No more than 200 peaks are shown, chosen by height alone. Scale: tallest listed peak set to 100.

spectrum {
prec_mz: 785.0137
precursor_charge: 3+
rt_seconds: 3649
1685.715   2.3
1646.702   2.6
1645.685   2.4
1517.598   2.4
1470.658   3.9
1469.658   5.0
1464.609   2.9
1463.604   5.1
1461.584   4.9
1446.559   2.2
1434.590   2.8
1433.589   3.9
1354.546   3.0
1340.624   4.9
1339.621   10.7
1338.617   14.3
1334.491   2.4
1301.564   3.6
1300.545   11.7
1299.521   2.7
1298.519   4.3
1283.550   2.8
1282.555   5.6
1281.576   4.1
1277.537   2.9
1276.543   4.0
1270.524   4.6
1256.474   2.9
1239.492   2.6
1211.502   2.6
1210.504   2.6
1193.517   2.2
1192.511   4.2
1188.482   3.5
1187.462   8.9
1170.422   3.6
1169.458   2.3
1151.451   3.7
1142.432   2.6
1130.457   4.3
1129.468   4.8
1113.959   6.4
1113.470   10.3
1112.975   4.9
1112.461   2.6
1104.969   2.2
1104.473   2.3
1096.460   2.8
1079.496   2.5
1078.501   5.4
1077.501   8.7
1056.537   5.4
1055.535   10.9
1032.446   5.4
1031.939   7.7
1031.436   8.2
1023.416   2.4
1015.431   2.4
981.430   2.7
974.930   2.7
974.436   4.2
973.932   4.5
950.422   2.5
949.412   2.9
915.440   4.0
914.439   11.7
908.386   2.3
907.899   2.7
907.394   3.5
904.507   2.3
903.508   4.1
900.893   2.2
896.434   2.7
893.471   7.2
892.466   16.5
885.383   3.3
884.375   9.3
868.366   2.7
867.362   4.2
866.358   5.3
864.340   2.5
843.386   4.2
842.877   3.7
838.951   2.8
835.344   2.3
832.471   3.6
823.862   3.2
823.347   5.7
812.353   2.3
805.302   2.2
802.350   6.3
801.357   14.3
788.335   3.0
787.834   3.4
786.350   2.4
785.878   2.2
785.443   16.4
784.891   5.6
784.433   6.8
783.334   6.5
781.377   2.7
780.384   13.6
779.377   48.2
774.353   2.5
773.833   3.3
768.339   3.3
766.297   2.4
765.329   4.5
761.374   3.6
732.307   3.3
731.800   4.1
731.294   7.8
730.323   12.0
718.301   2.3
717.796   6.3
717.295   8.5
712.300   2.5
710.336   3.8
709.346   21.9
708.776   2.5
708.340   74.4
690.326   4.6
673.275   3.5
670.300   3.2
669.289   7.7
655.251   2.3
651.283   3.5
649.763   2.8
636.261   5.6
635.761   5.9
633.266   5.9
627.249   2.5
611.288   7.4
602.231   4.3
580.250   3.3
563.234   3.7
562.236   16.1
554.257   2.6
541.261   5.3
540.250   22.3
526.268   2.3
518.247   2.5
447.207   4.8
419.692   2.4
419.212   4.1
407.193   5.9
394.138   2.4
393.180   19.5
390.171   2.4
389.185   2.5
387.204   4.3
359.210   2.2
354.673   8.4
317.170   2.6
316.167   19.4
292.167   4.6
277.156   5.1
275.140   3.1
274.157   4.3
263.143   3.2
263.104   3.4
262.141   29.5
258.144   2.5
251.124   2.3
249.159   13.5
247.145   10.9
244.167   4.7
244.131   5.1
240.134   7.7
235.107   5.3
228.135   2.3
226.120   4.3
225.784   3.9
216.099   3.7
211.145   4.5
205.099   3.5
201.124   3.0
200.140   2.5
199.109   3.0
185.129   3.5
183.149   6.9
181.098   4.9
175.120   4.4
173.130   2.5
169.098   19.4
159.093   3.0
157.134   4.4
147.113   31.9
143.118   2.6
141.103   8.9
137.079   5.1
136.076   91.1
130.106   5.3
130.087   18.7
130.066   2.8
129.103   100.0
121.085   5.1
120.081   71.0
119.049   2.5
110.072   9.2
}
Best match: (-17.03)-QYNM(+15.99)DNTLDGFYIAPAFMDK (confidence 0.99)
Mods: cyclisation to pyroglutamate on the N-terminus and oxidation on M4
Matched intensity: 57%
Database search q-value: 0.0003
Order not shown by the fragments: Q1-G10
Matched peaks: 120.081 F immonium, 121.085 F immonium isotope, 129.103 y1-H2O, 130.087 y1-NH3, 130.106 y1-H2O isotope, 136.076 Y immonium, 137.079 Y immonium isotope, 141.103 internal AP-CO, 147.113 y1, 157.134 internal IA-CO, 169.098 internal AP, 185.129 internal IA, 205.099 internal GF, 216.099 internal NT, 240.134 internal APA, 244.131 y2-H2O, 249.159 internal YI-CO, 262.141 y2, 263.143 y2 isotope, 277.156 internal YI, 316.167 internal PAF, 317.170 internal PAF isotope, 354.673 y6++, 387.204 internal APAF, 393.180 y3, 447.207 internal PAFM, 540.250 y4, 562.236 internal PAFMD, 563.234 internal PAFMD isotope, 611.288 y5, 690.326 y6-H2O, 708.340 y6, 709.346 y6 isotope, 761.374 y7-H2O, 779.377 y7, 780.384 y7 isotope, 843.386 y15-NH3++, 892.466 y8, 893.471 y8 isotope, 973.932 y17-H2O++, 974.436 y17-H2O++ isotope, 974.930 y17-H2O++ 2nd isotope, 1031.436 y18-NH3++, 1031.939 y18-NH3++ isotope, 1032.446 y18-NH3++ 2nd isotope, 1055.535 y9, 1056.537 y9 isotope, 1112.975 y19-NH3++, 1113.470 y19-NH3++ isotope, 1151.451 b10, 1298.519 b11, 1299.521 b11 isotope, 1461.584 b12, 1645.685 b14, 1646.702 b14 isotope

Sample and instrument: Proteolysis: trypsin. Ion dissociation was performed by HCD.